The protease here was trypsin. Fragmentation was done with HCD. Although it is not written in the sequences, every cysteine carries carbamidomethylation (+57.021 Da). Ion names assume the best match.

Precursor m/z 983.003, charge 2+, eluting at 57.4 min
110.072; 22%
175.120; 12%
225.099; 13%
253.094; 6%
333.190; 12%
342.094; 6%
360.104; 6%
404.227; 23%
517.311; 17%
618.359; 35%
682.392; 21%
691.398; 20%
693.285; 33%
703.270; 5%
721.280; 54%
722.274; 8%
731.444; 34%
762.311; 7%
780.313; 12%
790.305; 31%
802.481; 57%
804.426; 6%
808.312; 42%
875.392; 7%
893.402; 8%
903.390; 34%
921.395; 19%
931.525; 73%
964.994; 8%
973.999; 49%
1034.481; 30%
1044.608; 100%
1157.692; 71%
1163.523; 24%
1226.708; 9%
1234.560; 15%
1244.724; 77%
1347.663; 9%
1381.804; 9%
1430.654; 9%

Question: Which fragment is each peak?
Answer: [(175.120, "y1 +R"), (333.190, "y3 +SA"), (404.227, "y4 +A"), (517.311, "y5 +L"), (618.359, "y6 +T"), (731.444, "y7 +L"), (802.481, "y8 +A"), (931.525, "y9 +E"), (1044.608, "y10 +L"), (1157.692, "y11 +L"), (1244.724, "y12 +S"), (691.398, "y13++ +H"), (721.280, "b6"), (808.312, "b7 +S"), (921.395, "b8 +L"), (1034.481, "b9 +L"), (1163.523, "b10 +E"), (1234.560, "b11 +A"), (1226.708, "y12-H2O"), (682.392, "y13-H2O++"), (804.426, "y15-H2O++"), (703.270, "b6-H2O"), (790.305, "b7-H2O"), (903.390, "b8-H2O"), (693.285, "a6"), (780.313, "a7"), (893.402, "a8"), (973.999, "precursor-H2O++"), (225.099, "int(HS)"), (253.094, "int(DH)"), (342.094, "int(DED-H2O)"), (360.104, "int(DED)"), (110.072, "immonium H")]

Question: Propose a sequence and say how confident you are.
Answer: (-17.03)-QLDEDHSLLEALTLASAR
Assignment confidence: 0.99
Not ruled out: n/a

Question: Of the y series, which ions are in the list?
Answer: y1, y3, y4, y5, y6, y7, y8, y9, y10, y11, y12 and y13.

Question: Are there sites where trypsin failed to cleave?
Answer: Zero.

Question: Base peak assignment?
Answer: The peak at m/z 1044.608 comes from y10, that is, the last 10 residues (LEALTLASAR), charge 1+.